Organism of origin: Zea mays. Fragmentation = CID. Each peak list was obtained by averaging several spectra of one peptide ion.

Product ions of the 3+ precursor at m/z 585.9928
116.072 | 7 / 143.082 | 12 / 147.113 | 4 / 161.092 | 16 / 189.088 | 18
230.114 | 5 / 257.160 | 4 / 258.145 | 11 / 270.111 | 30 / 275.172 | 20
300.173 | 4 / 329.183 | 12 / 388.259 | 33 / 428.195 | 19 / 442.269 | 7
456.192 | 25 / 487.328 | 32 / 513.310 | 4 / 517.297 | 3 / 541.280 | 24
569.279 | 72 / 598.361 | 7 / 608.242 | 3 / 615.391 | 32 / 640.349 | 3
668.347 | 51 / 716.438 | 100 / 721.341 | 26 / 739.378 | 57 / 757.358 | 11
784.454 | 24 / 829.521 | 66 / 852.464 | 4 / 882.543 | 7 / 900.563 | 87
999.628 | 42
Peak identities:
* 147.113 = y(1)
* 275.172 = y(2)
* 388.259 = y(3)
* 487.328 = y(4)
* 615.391 = y(5)
* 716.438 = y(6)
* 829.521 = y(7)
* 900.563 = y(8)
* 999.628 = y(9)
* 784.454 = y(14)^2
* 189.088 = b(2)
* 757.358 = b(7)
* 257.160 = y(2)-18
* 598.361 = y(5)-17
* 882.543 = y(8)-18
* 442.269 = y(8)-17^2
* 161.092 = a(2)
* 258.145 = a(3)
* 230.114 = internal TQ
* 270.111 = internal PGD
* 300.173 = internal WL
* 329.183 = internal TQV
* 456.192 = internal PGDW
* 569.279 = internal PGDWL
* 668.347 = internal PGDWLV
Call: STPGDWLVALTQVIQK [99%]
PTMs: none; Monoisotopic mass: 1754.9567 Da; Bond coverage: 10 of 15; Order not fixed by the main ion series: S1-T2, P3-L7